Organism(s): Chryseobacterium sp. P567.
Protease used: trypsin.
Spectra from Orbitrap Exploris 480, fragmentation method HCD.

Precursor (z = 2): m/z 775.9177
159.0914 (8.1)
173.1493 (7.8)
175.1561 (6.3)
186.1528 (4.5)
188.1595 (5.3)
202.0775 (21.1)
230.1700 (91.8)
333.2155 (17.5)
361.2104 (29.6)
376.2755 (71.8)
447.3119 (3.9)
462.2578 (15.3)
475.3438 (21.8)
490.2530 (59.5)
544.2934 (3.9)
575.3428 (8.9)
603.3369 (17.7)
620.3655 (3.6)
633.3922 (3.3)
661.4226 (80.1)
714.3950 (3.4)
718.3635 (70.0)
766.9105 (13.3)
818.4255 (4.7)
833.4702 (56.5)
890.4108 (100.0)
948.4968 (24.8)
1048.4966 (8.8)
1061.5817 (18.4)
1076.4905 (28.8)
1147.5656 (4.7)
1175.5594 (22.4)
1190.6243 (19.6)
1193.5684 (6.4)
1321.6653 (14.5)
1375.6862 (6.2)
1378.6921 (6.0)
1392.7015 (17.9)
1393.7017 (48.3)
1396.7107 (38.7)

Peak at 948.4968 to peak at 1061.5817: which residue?
Subtraction gives 113.0849, which matches the residue mass of leucine or isoleucine (L/I) (113.0841).

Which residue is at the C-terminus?
Lysine [K].

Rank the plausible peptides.
* [+229.1629]-MEIDGDWVK[+229.1629] 99%

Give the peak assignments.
{"159.0914": "immonium W", "230.1700": "cleaved tag", "333.2155": "a(1)", "361.2104": "b(1)", "376.2755": "y(1)", "462.2578": "a(2)", "475.3438": "y(2)", "490.2530": "b(2)", "575.3428": "a(3)", "603.3369": "b(3)", "661.4226": "y(3)", "718.3635": "b(4)", "766.9105": "p-18^2", "833.4702": "y(5)", "890.4108": "b(6)", "948.4968": "y(6)", "1048.4966": "a(7)", "1061.5817": "y(7)", "1076.4905": "b(7)", "1147.5656": "a(8)", "1175.5594": "b(8)", "1190.6243": "y(8)"}

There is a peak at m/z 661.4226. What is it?
mz=661.4226; ion=y(3); description=the last 3 residues (WVK), charge 1+

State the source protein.
Cytosol non-specific dipeptidase (EG352_20125, A0AAD1DXF7, Chryseobacterium indologenes), residues 97 to 105 (not unique: other genes encoding it, 5).

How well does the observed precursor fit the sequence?
By calculation the m/z is 775.9181, which means an error of -0.5 ppm.

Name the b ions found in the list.
b1, b2, b3, b4, b6, b7 and b8.